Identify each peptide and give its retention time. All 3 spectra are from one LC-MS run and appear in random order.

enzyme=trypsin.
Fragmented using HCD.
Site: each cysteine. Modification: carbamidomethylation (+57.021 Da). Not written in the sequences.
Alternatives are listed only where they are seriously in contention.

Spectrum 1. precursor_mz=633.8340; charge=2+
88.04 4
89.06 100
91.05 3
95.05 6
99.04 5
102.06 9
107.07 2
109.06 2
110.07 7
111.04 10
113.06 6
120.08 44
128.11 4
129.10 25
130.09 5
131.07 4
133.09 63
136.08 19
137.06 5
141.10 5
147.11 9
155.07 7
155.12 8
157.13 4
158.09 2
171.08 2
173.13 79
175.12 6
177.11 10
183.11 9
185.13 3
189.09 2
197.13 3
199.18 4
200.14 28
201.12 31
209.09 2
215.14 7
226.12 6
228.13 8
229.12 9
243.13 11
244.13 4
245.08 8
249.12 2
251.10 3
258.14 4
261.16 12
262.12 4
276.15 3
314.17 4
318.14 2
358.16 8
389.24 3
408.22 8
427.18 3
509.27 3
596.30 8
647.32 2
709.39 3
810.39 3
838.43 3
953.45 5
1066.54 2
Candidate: SLLDELSTFNK
Conf.: 99%
Ion assignments:
88.04  imm(D)
102.06  imm(E)
120.08  imm(F)
129.10  y1-H2O
130.09  y1-NH3
147.11  y1
173.13  a2
183.11  b2-H2O
201.12  b2
244.13  y2-NH3
261.16  y2
358.16  internal-LDE
408.22  y3
509.27  y4
596.30  y5
709.39  y6
838.43  y7
953.45  y8
1066.54  y9
RT (min): 62.2

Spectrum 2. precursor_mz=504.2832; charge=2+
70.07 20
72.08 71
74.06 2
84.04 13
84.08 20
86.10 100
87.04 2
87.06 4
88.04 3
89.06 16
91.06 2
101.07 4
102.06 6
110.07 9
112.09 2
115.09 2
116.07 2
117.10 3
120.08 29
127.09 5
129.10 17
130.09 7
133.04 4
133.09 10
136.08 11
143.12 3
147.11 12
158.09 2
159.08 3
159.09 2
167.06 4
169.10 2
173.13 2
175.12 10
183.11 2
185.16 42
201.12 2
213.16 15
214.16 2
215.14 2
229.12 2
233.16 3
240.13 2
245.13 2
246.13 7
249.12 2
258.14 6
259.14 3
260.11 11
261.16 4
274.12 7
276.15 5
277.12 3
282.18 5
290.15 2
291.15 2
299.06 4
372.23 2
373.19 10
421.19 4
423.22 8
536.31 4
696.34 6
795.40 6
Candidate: VLVCLFEK
Conf.: 99%
Ion assignments:
72.08  imm(V)
84.04  imm(E-H2O)
84.08  imm(K-NH3)
86.10  imm(L/I)
102.06  imm(E)
120.08  imm(F)
129.10  y1-H2O
130.09  y1-NH3
133.04  imm(C(cam))
147.11  y1
185.16  a2
213.16  b2
233.16  internal-LF-CO
246.13  internal-CL-CO
249.12  internal-FE-CO
258.14  y2-H2O
260.11  internal-VC
261.16  internal-LF
274.12  internal-CL
276.15  y2
277.12  internal-FE
373.19  internal-LVC
421.19  internal-CLF
423.22  y3
536.31  y4
696.34  y5
795.40  y6
RT (min): 43.1

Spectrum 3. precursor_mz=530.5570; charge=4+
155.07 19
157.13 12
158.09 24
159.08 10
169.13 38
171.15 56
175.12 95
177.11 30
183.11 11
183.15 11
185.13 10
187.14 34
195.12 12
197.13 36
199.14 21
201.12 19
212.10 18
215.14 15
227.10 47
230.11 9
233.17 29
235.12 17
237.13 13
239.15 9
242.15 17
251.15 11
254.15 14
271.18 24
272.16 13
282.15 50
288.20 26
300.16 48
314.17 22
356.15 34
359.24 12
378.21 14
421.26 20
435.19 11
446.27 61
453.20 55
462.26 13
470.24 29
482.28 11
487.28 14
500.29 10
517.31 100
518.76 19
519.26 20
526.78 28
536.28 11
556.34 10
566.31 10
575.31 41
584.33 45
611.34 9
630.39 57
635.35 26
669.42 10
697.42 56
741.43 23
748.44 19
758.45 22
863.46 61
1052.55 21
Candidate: IPHVHIPEEPVLQIASAIR
Conf.: 99%
Ion assignments:
157.13  internal-IA-CO
158.09  y1-NH3
159.08  internal-AS
169.13  internal-PV-CO
175.12  y1
183.15  a2
185.13  internal-IA
197.13  internal-PV
212.10  internal-ASA-H2O
227.10  internal-PE
230.11  internal-ASA
235.12  internal-PH
237.13  internal-HV
242.15  internal-LQ
251.15  internal-HI
254.15  internal-IAS-H2O
271.18  y2-NH3
272.16  internal-IAS
288.20  y2
356.15  internal-PEE
359.24  y3
446.27  y4
453.20  internal-PEEP
462.26  b8^2
487.28  internal-HVHI
500.29  y5-NH3
517.31  y5
526.78  b9^2
556.34  a5
566.31  b10-H2O^2
575.31  b10^2
584.33  b5
611.34  b17^3
630.39  y6
669.42  a6
697.42  b6
741.43  y7-NH3
758.45  y7
1052.55  b9
RT (min): 58.7